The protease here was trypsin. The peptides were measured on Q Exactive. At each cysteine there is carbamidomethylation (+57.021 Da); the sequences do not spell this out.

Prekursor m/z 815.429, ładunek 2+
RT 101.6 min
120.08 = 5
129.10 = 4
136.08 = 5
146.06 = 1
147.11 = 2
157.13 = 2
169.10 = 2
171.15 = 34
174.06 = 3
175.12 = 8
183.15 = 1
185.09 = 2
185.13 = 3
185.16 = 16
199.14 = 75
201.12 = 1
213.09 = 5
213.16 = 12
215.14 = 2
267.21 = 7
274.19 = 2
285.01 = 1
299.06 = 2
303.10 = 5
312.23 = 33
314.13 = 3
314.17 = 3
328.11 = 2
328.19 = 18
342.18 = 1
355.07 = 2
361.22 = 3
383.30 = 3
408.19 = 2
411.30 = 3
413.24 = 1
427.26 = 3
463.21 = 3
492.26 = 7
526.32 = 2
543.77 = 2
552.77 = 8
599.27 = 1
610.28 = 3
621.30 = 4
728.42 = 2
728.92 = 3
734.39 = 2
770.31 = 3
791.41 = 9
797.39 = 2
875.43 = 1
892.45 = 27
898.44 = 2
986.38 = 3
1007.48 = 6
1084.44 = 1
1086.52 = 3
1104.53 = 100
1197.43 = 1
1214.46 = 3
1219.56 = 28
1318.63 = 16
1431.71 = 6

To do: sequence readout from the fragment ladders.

The precursor, m/z 815.429 with charge state 2+, has neutral mass 1628.843 Da.

y ladder (C-terminus first), start = water + proton (19.018):
y1 175.12: +156.10 = R
y2 274.19: +99.07 = V
y3 361.22: +87.03 = S
y4 492.26: +131.04 = M
y5 621.30: +129.04 = E
y6 734.39: +113.09 = L/I
y7 791.41: +57.02 = G
y8 892.45: +101.04 = T
y9 1007.48: +115.03 = D
y10 1104.53: +97.05 = P
y11 1219.56: +115.03 = D
y12 1318.63: +99.07 = V
y13 1431.71: +113.08 = L/I
From the end of the y ladder to the whole peptide (MH+): 198.14 = a gap consistent with V + V

b series, N-terminal end first, starting from the mass of a proton (1.007):
b2 199.14: +198.13 = a gap consistent with V + V
b3 312.23: +113.09 = L/I
b4 411.30: +99.07 = V
b5 526.32: +115.02 = D

Reading, N- to C-terminus: <gap 198.13>LVDPDTGLEMSVR (unresolved stretches are given as masses). L = Leu or Ile.

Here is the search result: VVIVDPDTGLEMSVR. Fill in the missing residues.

198.13 Da is VV, whose residues add up to 198.137.
Whole peptide: calculated 1628.844 Da, measured 1628.843.

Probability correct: 99%
Assigned peaks: y10 at 1104.53, b2 at 199.14, a2 at 171.15, b3 at 312.23, y11 at 1219.56, y8 at 892.45, internal IVD at 328.19, y12 at 1318.63, internal VI-CO at 185.16, internal VI at 213.16, y7 at 791.41, y10 2+ at 552.77, y1 at 175.12, y4 at 492.26, y9 at 1007.48, y13 at 1431.71, internal DP at 213.09, y5 at 621.30, y3 at 361.22, b4 at 411.30, y10-H2O at 1086.52, internal VIVD at 427.26, a4 at 383.30, y11 2+ at 610.28, internal PDT at 314.13, b5 at 526.32, y10-H2O 2+ at 543.77, internal DP-CO at 185.09, y2 at 274.19, y6 at 734.39, internal DPD at 328.11, y8-NH3 at 875.43